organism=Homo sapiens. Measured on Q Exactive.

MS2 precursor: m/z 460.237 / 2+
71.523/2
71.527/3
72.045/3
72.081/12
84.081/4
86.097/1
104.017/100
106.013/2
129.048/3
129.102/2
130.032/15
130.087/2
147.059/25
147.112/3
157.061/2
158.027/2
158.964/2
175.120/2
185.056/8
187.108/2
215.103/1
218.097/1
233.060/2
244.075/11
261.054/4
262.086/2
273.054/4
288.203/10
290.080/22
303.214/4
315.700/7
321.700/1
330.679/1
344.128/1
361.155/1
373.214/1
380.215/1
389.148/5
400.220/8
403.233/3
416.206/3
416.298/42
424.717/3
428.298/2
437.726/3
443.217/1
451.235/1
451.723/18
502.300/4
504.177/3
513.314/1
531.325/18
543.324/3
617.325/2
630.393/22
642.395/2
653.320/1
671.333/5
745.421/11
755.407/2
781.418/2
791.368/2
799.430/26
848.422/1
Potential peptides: unidentified